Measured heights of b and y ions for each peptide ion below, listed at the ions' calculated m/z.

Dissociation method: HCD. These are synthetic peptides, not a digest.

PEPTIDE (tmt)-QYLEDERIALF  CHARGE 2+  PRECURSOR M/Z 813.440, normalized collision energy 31
166.086	2	y1
279.170	3	y2
358.229	21	b1
521.292	12	b2
582.298	17	b7(2+)
619.393	10	y5
634.376	12	b3
638.840	4	b8(2+)
674.359	14	b9(2+)
730.901	30	b10(2+)
748.435	100	y6
763.419	15	b4
863.462	10	y7
878.446	94	b5
992.505	6	y8
1007.488	8	b6
1105.589	10	y9
1268.652	24	y10
1347.711	1	b9

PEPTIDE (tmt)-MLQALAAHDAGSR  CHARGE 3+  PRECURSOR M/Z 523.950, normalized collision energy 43
175.119	21	y1
319.172	8	y3
321.651	31	y6(2+)
357.170	4	y7(2+)
361.211	41	b1
390.210	95	y4
392.688	2	y8(2+)
474.295	60	b2
505.237	59	y5
602.353	100	b3
642.295	23	y6
673.390	91	b4
713.333	18	y7
784.370	22	y8
786.474	23	b5
857.512	14	b6
897.454	5	y9
928.549	4	b7
968.491	3	y10

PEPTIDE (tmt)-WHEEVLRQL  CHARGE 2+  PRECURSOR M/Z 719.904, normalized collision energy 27
260.160	8	y2
416.250	84	b1
455.735	14	b5(2+)
512.283	17	y8(2+)
529.346	8	y4
553.308	21	b2
590.327	100	b7(2+)
628.414	28	y5
654.357	97	b8(2+)
682.351	37	b3
757.457	39	y6
811.394	31	b4
886.499	20	y7
910.462	14	b5
1023.558	67	y8

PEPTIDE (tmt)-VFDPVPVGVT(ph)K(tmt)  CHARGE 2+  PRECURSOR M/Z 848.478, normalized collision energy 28
329.239	16	b1
376.276	26	y1
455.254	1	y6(2+)
476.307	8	b2
557.290	1	y2
591.334	100	b3
688.387	2	b4
713.380	3	y4
787.455	26	b5
909.501	9	y6
983.576	5	b7
1040.598	2	b8
1105.622	19	y8
1139.666	5	b9
1367.717	2	y10

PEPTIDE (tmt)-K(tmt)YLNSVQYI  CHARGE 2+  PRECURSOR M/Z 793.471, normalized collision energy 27
132.102	2	y1
295.165	6	y2
423.224	4	y3
489.313	3	b4(2+)
532.829	8	b5(2+)
582.363	23	b6(2+)
587.428	2	b1
646.392	100	b7(2+)
727.924	58	b8(2+)
863.576	2	b3
977.618	2	b4
1064.651	2	b5
1163.719	8	b6
1291.777	3	b7

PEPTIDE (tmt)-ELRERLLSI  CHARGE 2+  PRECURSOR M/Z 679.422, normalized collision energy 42
132.102	22	y1
219.134	43	y2
359.213	78	b1
443.777	61	y7(2+)
457.274	57	b5(2+)
472.297	26	b2
500.319	100	y8(2+)
513.817	17	b6(2+)
570.359	70	b7(2+)
601.403	43	y5
613.875	87	b8(2+)
628.398	22	b3
730.446	26	y6
757.441	30	b4
999.631	17	y8

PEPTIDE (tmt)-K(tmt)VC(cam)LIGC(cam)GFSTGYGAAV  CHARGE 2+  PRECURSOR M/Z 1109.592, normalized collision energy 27
189.123	5	y2
260.160	1	y3
317.182	4	y4
480.245	7	y5
537.267	8	y6
587.428	15	b1
638.314	11	y7
673.888	10	b8(2+)
686.497	11	b2
725.346	7	y8
747.422	25	b9(2+)
790.938	24	b10(2+)
841.462	30	b11(2+)
846.527	6	b3
869.973	63	b12(2+)
872.415	1	y9
951.505	77	b13(2+)
959.611	19	b4
980.015	80	b14(2+)
1015.534	100	b15(2+)
1051.052	66	b16(2+)
1072.695	52	b5
1129.717	11	b6
1146.488	8	y12
1259.573	2	y13
1289.747	9	b7
1346.769	5	b8
1493.837	11	b9
1580.869	7	b10
1681.917	4	b11
1738.938	2	b12

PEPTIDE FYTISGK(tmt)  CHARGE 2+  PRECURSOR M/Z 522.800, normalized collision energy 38
311.139	22	b2
376.276	11	y1
412.187	10	b3
433.297	30	y2
520.329	100	y3
633.413	23	y4
734.461	27	y5